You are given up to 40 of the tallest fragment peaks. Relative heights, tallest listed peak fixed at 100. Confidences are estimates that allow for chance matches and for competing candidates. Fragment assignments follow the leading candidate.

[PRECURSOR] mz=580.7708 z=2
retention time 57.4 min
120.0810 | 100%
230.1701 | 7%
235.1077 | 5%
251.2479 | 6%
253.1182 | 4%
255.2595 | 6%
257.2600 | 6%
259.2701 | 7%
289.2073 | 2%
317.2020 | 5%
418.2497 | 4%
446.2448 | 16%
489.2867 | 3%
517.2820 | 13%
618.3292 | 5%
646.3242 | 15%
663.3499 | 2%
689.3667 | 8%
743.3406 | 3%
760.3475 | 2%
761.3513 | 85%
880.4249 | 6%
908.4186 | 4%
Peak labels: 253.12 is y2 +FS, 317.20 is b1 +(+229.16)-S, 446.24 is b2 +E, 517.28 is b3 +A, 646.32 is b4 +E, 761.35 is b5 +D, 908.42 is b6 +F, 235.11 is y2-H2O, 743.34 is b5-H2O, 289.21 is a1, 418.25 is a2, 489.29 is a3, 618.33 is a4, 880.42 is a6, 120.08 is imm. F, 230.17 is intact tag
Potential peptides:
  (+229.16)-SEAEDFFS (99%)
Modified residues: a TMT 6/10/11-plex tag on the N-terminus
Molecular formula: C49[13C]4H74N9[15N]O19
Calculated monoisotopic mass: 1159.5236 Da
Explained intensity: 88%
Cleavages seen: 6 of 7
Observed mass: 1159.527 Da
Stretches of unproven order: F7-S8

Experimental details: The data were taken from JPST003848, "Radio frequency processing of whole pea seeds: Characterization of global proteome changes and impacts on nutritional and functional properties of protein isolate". Species sampled: Lathyrus oleraceus subsp. oleraceus. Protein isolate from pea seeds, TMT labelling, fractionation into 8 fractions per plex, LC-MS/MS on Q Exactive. Digestion of the proteins employed trypsin. Acquired on Q Exactive.